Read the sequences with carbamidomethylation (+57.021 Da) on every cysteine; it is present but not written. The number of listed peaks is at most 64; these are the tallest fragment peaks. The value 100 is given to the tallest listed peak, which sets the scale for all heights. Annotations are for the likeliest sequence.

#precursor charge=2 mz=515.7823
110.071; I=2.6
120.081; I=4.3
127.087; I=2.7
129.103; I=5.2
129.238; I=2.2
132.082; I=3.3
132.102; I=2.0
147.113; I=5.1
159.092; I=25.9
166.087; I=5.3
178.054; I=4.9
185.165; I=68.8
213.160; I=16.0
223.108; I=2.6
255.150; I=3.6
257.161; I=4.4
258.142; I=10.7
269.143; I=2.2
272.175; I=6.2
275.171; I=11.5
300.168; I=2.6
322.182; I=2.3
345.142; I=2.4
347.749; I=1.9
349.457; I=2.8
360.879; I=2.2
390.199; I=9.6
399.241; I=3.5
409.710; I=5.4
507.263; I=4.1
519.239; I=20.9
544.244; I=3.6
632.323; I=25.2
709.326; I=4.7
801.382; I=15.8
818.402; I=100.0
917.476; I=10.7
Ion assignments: 147.11 -> y1 | 275.17 -> y2 | 390.20 -> y3 | 519.24 -> y4 | 632.32 -> y5 | 818.40 -> y6 | 409.71 -> y6++ | 917.48 -> y7 | 213.16 -> b2 | 399.24 -> b3 | 129.10 -> y1-H2O | 257.16 -> y2-H2O | 258.14 -> y2-NH3 | 801.38 -> y6-NH3 | 185.17 -> a2 | 507.26 -> precursor-NH3++ | 544.24 -> WLED internal | 159.09 -> imm. W
Putative peptide: IVWLEDQK
Posterior probability: 0.99
Other possibilities: none found
Monoisotopic mass: 1029.5495 Da
Precursor mass error: +0.5 ppm
Intensity explained: 85%
Cleavages seen: 7 of 7
Source protein: RNA transcription, translation and transport factor protein (RTRAF, Q9Y224)
Position in protein: 29-36
Species: Homo sapiens
Cleavage: one end was not made by the enzyme
Residues whose order the peaks leave open: none

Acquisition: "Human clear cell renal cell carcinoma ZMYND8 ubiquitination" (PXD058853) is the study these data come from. The sample was taken from Homo sapiens. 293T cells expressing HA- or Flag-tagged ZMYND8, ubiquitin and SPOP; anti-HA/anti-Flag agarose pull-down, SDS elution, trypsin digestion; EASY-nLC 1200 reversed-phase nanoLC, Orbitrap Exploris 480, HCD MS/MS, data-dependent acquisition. Sample details: strain: HEK293T; material: cell lysate immunoprecipitate; genotype: overexpression of tagged ZMYND8, ubiquitin and SPOP. Enzyme: trypsin. These are deconvoluted peaks, so an ion of higher charge, the precursor included, can appear at its 1+ m/z.